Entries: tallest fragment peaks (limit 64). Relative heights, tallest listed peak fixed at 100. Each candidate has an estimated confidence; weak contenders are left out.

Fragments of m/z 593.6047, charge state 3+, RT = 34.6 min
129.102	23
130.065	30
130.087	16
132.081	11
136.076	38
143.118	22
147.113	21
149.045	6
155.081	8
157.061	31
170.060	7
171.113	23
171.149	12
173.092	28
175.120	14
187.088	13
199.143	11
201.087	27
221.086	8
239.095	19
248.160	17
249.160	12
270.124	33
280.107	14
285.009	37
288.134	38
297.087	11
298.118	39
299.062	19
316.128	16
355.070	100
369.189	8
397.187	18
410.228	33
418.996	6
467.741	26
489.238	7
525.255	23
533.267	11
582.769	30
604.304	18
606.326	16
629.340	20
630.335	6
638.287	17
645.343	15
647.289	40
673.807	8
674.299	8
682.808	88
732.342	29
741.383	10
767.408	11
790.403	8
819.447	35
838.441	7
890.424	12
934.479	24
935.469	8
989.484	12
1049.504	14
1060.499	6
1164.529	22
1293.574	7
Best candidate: EWVAEDDN[Deamidated]GRPNFTK
ID confidence: almost certain, 99%
PTMs: deamidation on N8
Elemental formula: C77H111N21O28
Monoisotopic mass: 1777.7907 Da
Precursor mass error: +0.9 ppm
Share of listed intensity explained: 54%
Cleavages seen: 10 of 14
Protein: Ketol-acid reductoisomerase (NADP(+)) (ilvC, Q0RDI8)
Location: 290-304
Organism: Frankia alni
Order taken from the database: E1-W2, G9-R10, P11-F13
Peak identities:
- y1-H2O, 129.102
- y1-NH3, 130.087
- internal VA-CO, 143.118
- y1, 147.113
- internal VA, 171.113
- internal AE-CO, 173.092
- internal AE, 201.087
- y2, 248.160
- a2, 288.134
- b2-H2O, 298.118
- b2, 316.128
- b3-H2O, 397.187
- y7++, 410.228
- y8++, 467.741
- y9++, 525.255
- y10++, 582.769
- y5, 606.326
- y11-H2O++, 638.287
- y11++, 647.289
- y12-H2O++, 673.807
- y12-NH3++, 674.299
- y12++, 682.808
- y13++, 732.342
- y7, 819.447
- y8, 934.479
- y9, 1049.504
- y10, 1164.529
- y11, 1293.574

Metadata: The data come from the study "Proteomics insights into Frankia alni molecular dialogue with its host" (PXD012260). The sample is from Frankia alni ACN14a. Recorded for this sample: strain: ACN14a. Digestion was done with trypsin. MS used: Q Exactive.